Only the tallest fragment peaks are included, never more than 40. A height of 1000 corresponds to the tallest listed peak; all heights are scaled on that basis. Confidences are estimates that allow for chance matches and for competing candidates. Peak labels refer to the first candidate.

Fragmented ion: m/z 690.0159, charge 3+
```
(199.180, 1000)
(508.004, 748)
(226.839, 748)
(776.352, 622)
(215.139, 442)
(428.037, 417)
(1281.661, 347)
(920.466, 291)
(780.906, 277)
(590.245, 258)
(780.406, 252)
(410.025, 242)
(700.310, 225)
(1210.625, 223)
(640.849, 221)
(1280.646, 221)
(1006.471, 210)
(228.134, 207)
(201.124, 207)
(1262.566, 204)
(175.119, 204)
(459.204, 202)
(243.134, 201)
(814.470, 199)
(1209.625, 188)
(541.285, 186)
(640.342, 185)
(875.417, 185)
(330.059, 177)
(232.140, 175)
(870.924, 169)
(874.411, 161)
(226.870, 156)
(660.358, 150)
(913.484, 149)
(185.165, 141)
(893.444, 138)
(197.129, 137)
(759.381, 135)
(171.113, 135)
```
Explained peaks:
y1: 175.119
y2: 232.140
y5: 590.245
y7: 776.352
y8: 875.417
y12: 1262.566
y13^2+: 700.310
b2: 243.134
a2: 215.139
Sequence: EIIVTIHADNSVSVQDDGR - 0.90
Theoretical neutral mass: 2067.0233 Da
Precursor mass error: +1.3 ppm
Backbone bonds with an ion: 8 of 18
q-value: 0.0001
Protein match: DNA gyrase subunit B (gyrB, P0AES7)
Protein's organism: Escherichia coli
Measured neutral mass: 2067.026 Da
Stretches of unproven order: E1-I2, I3-I6, A8-S11, S13-V14, Q15-D17

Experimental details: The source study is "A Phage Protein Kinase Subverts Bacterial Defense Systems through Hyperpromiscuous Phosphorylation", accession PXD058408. The sample originates from Escherichia coli. Recorded for this sample: material: cells. Proteins were cut into peptides with trypsin. The technique used to fragment the peptides was HCD.